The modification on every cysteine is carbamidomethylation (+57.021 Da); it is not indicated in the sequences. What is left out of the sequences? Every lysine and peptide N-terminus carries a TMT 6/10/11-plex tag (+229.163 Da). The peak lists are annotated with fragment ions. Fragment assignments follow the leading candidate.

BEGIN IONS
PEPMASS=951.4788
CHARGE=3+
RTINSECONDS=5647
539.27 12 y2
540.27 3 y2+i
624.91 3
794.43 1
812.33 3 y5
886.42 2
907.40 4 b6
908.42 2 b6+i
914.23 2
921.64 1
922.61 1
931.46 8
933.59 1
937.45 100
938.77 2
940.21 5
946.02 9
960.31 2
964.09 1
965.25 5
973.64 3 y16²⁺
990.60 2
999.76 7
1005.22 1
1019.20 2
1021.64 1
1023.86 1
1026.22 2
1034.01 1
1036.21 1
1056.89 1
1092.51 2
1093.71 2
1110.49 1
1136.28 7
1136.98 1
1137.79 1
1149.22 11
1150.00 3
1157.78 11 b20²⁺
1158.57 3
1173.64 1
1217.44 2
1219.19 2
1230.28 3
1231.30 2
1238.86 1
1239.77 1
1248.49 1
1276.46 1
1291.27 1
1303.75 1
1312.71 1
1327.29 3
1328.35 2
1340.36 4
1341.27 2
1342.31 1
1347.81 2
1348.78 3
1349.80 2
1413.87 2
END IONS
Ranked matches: {"FSWGAEGQRPGFGYGGR(cit)ASDYK": 0.35}

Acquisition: Taxon: Homo sapiens. The proteins had been digested by trypsin. Fragmentation was carried out by CID, with Orbitrap Fusion as the instrument. Fragment m/z values are accurate only to about 0.5.